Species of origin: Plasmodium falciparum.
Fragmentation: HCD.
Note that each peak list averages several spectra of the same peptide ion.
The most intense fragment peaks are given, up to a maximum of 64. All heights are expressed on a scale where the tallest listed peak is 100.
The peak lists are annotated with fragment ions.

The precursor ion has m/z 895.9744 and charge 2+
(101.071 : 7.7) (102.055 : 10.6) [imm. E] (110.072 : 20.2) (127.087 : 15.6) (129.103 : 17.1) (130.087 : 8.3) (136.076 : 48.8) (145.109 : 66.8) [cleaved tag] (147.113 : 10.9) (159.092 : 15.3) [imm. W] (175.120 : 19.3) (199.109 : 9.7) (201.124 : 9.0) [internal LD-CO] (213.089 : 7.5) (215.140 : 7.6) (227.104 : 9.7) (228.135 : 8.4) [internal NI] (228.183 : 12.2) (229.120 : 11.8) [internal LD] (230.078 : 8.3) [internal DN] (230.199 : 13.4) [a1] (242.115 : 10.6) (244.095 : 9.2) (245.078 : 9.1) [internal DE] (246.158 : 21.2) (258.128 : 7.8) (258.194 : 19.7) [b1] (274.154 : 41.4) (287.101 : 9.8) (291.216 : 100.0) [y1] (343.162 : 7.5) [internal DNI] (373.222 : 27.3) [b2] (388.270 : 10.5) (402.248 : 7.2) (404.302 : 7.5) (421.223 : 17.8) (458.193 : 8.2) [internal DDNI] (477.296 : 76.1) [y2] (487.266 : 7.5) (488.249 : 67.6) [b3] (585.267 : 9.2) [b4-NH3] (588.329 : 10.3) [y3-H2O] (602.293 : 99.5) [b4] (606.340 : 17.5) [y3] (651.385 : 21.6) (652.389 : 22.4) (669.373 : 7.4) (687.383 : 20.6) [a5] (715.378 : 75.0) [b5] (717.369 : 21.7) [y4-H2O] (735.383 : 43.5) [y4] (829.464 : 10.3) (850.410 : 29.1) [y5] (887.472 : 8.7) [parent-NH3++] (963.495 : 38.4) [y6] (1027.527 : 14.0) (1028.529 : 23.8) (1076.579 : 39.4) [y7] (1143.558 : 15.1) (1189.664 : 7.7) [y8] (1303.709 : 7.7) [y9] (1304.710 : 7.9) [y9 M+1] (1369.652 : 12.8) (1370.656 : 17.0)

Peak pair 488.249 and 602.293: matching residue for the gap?
The observed gap, 114.044, agrees with the residue mass of asparagine (N), 114.043.

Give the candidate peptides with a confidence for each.
1. (+144.10)-IDDNIILDEEWK(+144.10): firm

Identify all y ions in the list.
y1, y2, y3, y4, y5, y6, y7, y8 and y9.

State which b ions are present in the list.
b1, b2, b3, b4 and b5.